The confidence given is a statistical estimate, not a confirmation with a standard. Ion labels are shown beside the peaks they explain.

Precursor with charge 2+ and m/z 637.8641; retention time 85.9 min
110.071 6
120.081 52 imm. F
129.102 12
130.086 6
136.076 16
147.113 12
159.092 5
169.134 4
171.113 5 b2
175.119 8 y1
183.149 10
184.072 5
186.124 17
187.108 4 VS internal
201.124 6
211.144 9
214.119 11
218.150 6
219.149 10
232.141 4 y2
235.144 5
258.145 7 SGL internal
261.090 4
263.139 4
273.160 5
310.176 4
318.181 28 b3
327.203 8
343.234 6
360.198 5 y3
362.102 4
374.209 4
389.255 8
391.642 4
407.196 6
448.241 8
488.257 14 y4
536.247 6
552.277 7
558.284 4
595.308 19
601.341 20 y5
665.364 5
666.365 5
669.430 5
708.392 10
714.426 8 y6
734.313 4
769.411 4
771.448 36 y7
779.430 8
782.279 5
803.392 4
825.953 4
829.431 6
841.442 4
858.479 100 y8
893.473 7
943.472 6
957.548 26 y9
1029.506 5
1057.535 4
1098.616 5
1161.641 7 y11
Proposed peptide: LGFVSGLIQQGR (very high, 99%)
Mods: none; Molecular formula: C57H95N17O16; Monoisotopic mass: 1273.7143 Da; Explained intensity: 49%; Protein: V-type proton ATPase 116 kDa subunit a 2 (Atp6v0a2, P15920); Taxon: Mus musculus; Order not shown by the fragments: none

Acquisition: Species: Mus musculus. The study asks how SNAPIN promotes pancreatic beta cell growth. Flag-tagged SNAPIN or an empty vector was expressed in mouse Min6 beta cells and immunoprecipitated with Flag beads in triplicate, and the bound proteins were identified by LC-MS/MS to find SNAPIN-interacting proteins. Anti-Flag immunoprecipitation eluates from Min6 cells were reduced with DTT, alkylated with iodoacetamide, digested with trypsin on 10 kDa filters (FASP), desalted on StageTips, and analysed by shotgun LC-MS/MS on an Orbitrap Fusion Lumos. Conditions of this sample: strain: Min6; material: pancreatic beta cell line cells; treatment: anti-Flag pull-down; extract: Flag immunoprecipitation eluate. Proteolytic enzyme: trypsin. The measurements used Orbitrap Fusion Lumos as the mass spectrometer and HCD for fragmentation.